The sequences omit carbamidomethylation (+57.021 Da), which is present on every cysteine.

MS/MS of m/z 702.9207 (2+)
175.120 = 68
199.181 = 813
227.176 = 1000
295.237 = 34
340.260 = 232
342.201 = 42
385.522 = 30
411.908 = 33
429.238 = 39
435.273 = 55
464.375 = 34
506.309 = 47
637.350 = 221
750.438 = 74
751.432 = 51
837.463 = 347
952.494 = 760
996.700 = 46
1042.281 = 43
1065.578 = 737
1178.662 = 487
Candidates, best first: {"LLIIDSIMALFR": 0.99}
Modified residues: none
Formula: C66H113N15O16S
Calculated mass: 1403.8210 Da
Intensity explained: 95%
From protein: Meiotic recombination protein DMC1/LIM15 homolog (DMC1, Q14565)
Protein positions: 219-230
Organism: Homo sapiens
Observed mass: 1403.827 Da
Labelled peaks: 227.176: b2 | 199.181: a2 | 952.494: y8 | 1065.578: y9 | 1178.662: y10 | 837.463: y7 | 340.260: b3 | 637.350: y5 | 750.438: y6 | 175.120: y1 | 435.273: y3 | 506.309: y4 | 342.201: IID internal | 429.238: IIDS internal

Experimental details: The sample analysed here came from Homo sapiens. Proteolysis was carried out with trypsin. The method of fragmentation was HCD.